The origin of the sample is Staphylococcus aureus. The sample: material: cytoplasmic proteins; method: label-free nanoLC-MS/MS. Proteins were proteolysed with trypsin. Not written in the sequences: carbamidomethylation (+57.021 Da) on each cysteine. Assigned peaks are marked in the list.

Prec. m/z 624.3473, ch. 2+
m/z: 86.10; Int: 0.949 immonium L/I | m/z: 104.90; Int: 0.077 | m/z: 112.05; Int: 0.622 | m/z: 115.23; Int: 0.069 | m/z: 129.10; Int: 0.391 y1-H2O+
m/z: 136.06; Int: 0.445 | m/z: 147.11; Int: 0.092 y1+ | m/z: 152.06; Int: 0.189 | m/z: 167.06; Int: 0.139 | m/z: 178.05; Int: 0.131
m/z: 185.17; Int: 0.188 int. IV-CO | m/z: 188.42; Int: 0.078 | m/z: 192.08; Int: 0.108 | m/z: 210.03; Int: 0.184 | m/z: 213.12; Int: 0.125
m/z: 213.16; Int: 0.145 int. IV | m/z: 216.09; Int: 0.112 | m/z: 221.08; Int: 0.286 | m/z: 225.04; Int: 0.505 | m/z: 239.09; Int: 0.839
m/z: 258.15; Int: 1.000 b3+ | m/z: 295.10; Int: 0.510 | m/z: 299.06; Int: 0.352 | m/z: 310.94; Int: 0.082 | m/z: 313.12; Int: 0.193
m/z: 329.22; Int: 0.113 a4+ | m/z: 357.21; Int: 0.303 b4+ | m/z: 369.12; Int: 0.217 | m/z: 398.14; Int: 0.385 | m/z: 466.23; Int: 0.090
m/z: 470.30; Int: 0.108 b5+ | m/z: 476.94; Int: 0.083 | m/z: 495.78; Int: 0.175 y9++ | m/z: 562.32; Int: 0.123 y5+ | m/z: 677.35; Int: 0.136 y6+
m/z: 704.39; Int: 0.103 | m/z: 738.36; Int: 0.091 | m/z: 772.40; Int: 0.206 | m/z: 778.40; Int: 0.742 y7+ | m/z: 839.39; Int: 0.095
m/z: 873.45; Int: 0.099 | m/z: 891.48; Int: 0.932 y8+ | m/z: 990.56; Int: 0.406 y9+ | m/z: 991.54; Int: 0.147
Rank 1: SGIVLTDSAKEK - 0.99
Calculated monoisotopic mass: 1246.6769 Da
Intensity explained: 47%
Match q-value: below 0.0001
Observed mass: 1246.680 Da